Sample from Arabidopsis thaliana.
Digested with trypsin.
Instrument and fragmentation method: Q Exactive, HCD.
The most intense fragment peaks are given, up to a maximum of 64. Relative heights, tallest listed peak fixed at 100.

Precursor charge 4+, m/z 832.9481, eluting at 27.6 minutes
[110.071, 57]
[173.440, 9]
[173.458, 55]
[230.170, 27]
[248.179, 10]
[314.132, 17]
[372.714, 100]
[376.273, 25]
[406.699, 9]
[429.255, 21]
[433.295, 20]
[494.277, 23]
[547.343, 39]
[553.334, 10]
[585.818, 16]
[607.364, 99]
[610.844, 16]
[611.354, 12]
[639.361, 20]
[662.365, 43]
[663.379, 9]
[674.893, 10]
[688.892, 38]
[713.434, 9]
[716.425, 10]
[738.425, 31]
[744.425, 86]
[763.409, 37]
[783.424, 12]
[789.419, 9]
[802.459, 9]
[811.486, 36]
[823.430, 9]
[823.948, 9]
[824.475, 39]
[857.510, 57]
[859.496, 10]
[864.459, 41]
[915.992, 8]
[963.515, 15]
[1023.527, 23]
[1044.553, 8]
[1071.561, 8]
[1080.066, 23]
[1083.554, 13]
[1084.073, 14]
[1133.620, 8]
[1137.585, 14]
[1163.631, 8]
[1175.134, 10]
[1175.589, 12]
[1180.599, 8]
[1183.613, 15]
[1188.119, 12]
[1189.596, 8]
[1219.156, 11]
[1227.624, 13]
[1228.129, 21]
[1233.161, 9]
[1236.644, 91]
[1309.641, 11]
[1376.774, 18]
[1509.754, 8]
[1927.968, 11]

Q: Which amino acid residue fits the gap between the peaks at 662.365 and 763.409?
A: The spacing of 101.044 matches threonine (T), whose residue mass is 101.048.

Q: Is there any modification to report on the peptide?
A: Yes. What should be reported: a TMT 6/10/11-plex tag on the N-terminus and a TMT 6/10/11-plex tag on K26.

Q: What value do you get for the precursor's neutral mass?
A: 3327.763 Da, from (m/z − 1.00728) × 4.

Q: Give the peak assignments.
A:
110.07	imm(H)
230.17	whole tag
314.13	internal PTD
372.71	b4++
376.27	y1
429.26	b5++
433.30	y2
494.28	b2
547.34	y3
585.82	b8++
607.36	b3
662.37	y4
716.43	a4
744.43	b4
763.41	y5
789.42	b19+++
857.51	b5
864.46	y6
963.52	y7
1023.53	y17++
1071.56	y18-NH3++
1080.07	y18++
1083.55	b17++
1137.59	y19++
1163.63	y9
1175.13	b19-NH3++
1183.61	b19++
1188.12	y20++
1227.62	y21-H2O++
1228.13	y21-NH3++
1233.16	b20++
1236.64	y21++

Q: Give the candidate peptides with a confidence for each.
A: (tmt)-YTIHLPTDISEIRPGQDVTVTTDNGK(tmt)
ID confidence: very high, 99%

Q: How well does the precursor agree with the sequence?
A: Calculated m/z: 832.9502; error: -2.5 ppm.

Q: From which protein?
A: Aconitate hydratase 3, mitochondrial (ACO3, Q9SIB9), residues 932 to 957; it is shared, with other genes numbering 2.

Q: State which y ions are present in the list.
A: y1, y2, y3, y4, y5, y6, y7, y9, y17, y18, y19, y20 and y21.

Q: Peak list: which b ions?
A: b2, b3, b4, b5, b8, b17, b19 and b20.